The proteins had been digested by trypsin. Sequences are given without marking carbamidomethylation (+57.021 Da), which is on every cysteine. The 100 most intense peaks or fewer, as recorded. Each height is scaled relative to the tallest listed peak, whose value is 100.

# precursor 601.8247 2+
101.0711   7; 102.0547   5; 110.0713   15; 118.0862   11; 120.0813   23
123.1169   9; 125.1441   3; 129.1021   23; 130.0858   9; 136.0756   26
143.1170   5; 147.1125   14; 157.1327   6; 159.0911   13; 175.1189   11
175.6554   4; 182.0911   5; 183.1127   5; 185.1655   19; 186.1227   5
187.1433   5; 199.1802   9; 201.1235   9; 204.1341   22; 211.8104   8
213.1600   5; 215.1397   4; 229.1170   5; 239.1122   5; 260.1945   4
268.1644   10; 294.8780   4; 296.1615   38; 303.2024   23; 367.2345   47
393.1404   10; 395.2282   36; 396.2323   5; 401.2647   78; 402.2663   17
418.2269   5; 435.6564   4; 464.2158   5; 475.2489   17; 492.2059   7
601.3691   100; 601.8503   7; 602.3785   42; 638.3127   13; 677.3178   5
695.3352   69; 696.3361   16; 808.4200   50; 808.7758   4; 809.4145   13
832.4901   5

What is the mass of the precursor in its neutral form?
Subtract 1.00728 from the m/z and multiply the result by 2: 1201.635 Da.

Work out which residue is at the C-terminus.
K (lysine).

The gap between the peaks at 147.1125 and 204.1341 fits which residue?
A residue mass of 57.0215, that of glycine (G), matches the observed gap of 57.0216.

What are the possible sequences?
  (-17.03)-QALVIGYGDVGK (very strong, 99%)

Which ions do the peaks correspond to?
Q immonium 101.0711, y_1-H2O 129.1021, y_1-NH3 130.0858, Y immonium 136.0756, y_1 147.1125, LV-CO internal 185.1655, y_2-H2O 186.1227, y_2 204.1341, LV internal 213.1600, a_3 268.1644, b_3 296.1615, y_3 303.2024, a_4 367.2345, GYGD internal 393.1404, b_4 395.2282, b_4 isotope 396.2323, y_4 418.2269, y_5 475.2489, y_6 638.3127, y_7-H2O 677.3178, y_7 695.3352, y_7 isotope 696.3361, y_8 808.4200

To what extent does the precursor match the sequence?
That is an error of +0.5 ppm, since the calculated m/z is 601.8244.

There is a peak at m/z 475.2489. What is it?
m/z 475.2489: y_5, the last 5 residues (GDVGK), charge 1+.

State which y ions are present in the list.
y1, y2, y3, y4, y5, y6, y7 and y8.

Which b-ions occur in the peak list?
b3 and b4.